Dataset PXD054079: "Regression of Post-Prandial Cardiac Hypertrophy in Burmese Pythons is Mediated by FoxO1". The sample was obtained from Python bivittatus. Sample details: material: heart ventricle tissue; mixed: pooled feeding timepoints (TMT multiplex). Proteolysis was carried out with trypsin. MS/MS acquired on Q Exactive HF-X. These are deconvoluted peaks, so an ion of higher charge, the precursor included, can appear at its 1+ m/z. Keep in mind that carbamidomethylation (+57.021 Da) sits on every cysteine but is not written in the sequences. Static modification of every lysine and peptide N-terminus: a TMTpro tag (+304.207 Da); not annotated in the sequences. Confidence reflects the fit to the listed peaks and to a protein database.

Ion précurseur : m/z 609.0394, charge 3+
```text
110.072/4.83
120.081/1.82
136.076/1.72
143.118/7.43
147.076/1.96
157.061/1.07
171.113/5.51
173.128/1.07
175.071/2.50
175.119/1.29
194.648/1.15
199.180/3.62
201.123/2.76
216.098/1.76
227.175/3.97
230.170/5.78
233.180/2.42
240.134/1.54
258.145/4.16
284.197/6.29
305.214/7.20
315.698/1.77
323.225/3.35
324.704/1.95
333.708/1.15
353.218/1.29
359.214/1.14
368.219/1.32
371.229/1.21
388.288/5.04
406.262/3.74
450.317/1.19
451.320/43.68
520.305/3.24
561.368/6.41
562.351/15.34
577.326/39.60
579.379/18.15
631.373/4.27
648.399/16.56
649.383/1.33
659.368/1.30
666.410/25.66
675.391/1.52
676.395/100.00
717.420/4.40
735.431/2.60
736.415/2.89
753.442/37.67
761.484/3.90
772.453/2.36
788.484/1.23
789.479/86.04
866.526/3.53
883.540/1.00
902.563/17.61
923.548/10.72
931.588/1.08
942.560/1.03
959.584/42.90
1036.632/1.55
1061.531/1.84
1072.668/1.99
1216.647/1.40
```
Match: TNGVLLGISSQK (very strong)
Chemical formula: C68[13C]14H143N17[15N]4O24
Calculated mass: 1824.0966 Da
Matched intensity: 92%
Cleavages seen: 11 of 11
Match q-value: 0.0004
Protein's organism: Python bivittatus
Order not shown by the fragments: none
Ions assigned:
m/z 676.40: b4
m/z 789.48: b5
m/z 451.32: y1
m/z 959.58: b7
m/z 577.33: b3
m/z 753.44: y4
m/z 666.41: y3
m/z 579.38: y2
m/z 902.56: b6
m/z 648.40: y3-H2O
m/z 562.35: y2-NH3
m/z 923.55: y6
m/z 143.12: internal-LG-CO
m/z 305.21: tag ion
m/z 561.37: y2-H2O
m/z 284.20: internal-LLG
m/z 171.11: internal-LG
m/z 258.15: internal-GIS
m/z 227.18: internal-LL
m/z 761.48: a5
m/z 406.26: b1
m/z 199.18: internal-LL-CO
m/z 866.53: y5
m/z 520.31: b2
m/z 736.42: y4-NH3
m/z 201.12: internal-IS
m/z 735.43: y4-H2O
m/z 175.07: internal-SS
m/z 772.45: b5-NH3
m/z 1072.67: b8
m/z 147.08: internal-SS-CO
m/z 324.70: y3-H2O++
m/z 216.10: internal-SQ
m/z 1036.63: y7
m/z 240.13: internal-GIS-H2O
m/z 649.38: y3-NH3
m/z 368.22: y4-H2O++
m/z 659.37: b4-NH3
m/z 371.23: internal-LGIS
m/z 333.71: y3++
m/z 931.59: a7
m/z 157.06: internal-SS-H2O
m/z 173.13: internal-IS-CO
m/z 942.56: b7-NH3